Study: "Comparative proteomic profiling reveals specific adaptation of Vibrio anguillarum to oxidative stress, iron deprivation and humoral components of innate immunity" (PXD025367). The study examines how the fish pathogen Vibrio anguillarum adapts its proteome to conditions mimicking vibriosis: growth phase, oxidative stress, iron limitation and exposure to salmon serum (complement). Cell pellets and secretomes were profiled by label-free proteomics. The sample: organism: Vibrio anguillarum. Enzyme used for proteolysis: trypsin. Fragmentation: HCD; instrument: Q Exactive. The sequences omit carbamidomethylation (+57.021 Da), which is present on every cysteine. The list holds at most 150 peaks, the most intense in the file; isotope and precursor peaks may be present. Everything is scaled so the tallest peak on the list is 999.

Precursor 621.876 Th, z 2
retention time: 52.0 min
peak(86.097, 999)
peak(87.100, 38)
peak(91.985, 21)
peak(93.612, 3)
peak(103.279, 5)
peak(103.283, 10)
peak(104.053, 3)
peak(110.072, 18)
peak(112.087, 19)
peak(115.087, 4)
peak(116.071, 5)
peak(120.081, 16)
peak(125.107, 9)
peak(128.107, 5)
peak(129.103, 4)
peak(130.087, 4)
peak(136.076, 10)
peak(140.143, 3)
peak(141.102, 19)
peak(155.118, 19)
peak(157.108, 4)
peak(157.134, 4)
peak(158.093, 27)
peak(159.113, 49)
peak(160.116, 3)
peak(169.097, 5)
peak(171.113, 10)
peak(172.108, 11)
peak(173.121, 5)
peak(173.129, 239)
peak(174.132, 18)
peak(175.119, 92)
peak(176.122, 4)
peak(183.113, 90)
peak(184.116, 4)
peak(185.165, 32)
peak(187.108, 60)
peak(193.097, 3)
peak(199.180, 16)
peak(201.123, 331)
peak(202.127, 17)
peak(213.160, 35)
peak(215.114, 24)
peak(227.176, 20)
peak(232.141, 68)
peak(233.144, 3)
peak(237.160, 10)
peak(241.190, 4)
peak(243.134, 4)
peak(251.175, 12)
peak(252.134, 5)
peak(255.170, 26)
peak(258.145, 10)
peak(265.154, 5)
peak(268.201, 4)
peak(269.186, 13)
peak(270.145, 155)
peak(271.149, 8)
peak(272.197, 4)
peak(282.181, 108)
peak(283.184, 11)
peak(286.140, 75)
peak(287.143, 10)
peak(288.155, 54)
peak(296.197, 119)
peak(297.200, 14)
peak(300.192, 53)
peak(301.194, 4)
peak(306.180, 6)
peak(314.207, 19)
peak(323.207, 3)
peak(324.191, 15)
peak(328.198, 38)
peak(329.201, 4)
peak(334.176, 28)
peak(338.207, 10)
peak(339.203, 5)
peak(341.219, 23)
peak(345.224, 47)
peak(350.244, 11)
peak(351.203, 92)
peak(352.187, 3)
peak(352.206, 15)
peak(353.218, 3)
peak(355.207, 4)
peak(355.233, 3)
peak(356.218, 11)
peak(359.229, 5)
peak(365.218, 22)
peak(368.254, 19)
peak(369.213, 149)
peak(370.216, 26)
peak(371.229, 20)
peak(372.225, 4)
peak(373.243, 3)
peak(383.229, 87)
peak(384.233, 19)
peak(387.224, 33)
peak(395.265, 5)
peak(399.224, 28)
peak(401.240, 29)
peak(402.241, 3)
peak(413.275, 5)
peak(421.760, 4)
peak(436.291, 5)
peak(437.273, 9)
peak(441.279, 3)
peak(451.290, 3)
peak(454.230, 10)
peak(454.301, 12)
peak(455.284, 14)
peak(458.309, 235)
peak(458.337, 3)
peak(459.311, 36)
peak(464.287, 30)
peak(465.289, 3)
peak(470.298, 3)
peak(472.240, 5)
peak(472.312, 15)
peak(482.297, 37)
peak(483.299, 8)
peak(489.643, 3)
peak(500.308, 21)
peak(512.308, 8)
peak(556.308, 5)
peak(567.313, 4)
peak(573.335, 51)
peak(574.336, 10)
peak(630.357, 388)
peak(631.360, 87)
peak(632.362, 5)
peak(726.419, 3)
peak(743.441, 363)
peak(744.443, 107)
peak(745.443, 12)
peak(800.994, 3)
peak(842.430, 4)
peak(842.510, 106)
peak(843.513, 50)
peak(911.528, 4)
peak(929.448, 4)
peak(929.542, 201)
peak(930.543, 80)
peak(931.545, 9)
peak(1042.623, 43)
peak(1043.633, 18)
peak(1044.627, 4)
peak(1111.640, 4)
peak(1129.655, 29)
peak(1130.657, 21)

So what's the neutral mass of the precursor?
1241.737 Da. Working: subtract the proton mass 1.00728 from the m/z, then multiply by 2.

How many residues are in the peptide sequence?
The peptide has 12 residues.

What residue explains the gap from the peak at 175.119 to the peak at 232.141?
The match is glycine (G): gap 57.022, residue mass 57.021.

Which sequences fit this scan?
* ISLSVLGDILGR [very high, 99%]

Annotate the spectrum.
Imm-L/I = 86.097, y6 = 630.357, y7 = 743.441, b2 = 201.123, a2 = 173.129, y4 = 458.309, y9 = 929.542, internal SLS-H2O = 270.145, b3-H2O = 296.197, internal LSV-H2O = 282.181, y7 M+1 = 744.443, y8 = 842.510, y1 = 175.119, b2-H2O = 183.113, y6 M+1 = 631.360, b4-H2O = 383.229, y9 M+1 = 930.543, internal LGD = 286.140, y2 = 232.141, internal SV = 187.108, internal SLS = 288.155, internal LSV = 300.192, y5 = 573.335, y8 M+1 = 843.513, internal SV-CO = 159.113, y3 = 345.224, y10 = 1042.623, Imm-L/I M+1 = 87.100, y3-NH3 = 328.198, b5-H2O = 482.297, y4 M+1 = 459.311, internal VL = 213.160, internal SLSV = 387.224, internal VL-CO = 185.165, y11 = 1129.655, b4 = 401.240, internal LGDI = 399.224, y1-NH3 = 158.093, y2-NH3 = 215.114, y11 M+1 = 1130.657, b5 = 500.308, internal IL = 227.176, b4-H2O M+1 = 384.233, b3 = 314.207, Imm-R-NH3 = 112.087, a2 M+1 = 174.132, y10 M+1 = 1043.633, b2 M+1 = 202.127, internal IL-CO = 199.180, a5 = 472.312, b3-H2O M+1 = 297.200, y7 M+2 = 745.443, internal LSV-H2O M+1 = 283.184, y5 M+1 = 574.336, internal LG = 171.113, internal LGD M+1 = 287.143, y9 M+2 = 931.545, b5-H2O M+1 = 483.299, internal SLS-H2O M+1 = 271.149, y5-NH3 = 556.308, internal LSVL = 413.275, internal SV-H2O = 169.097, y6 M+2 = 632.362, y1-H2O = 157.108, y11-H2O = 1111.640, y10 M+2 = 1044.627, y7²⁺ = 372.225, internal LSV M+1 = 301.194, y8²⁺ = 421.760, b2-H2O M+1 = 184.116, y3-NH3 M+1 = 329.201, y1 M+1 = 176.122, y9-H2O = 911.528, a4 = 373.243, y7-NH3 = 726.419, internal SV-CO M+1 = 160.116, b4 M+1 = 402.241, y4-NH3 = 441.279, y2 M+1 = 233.144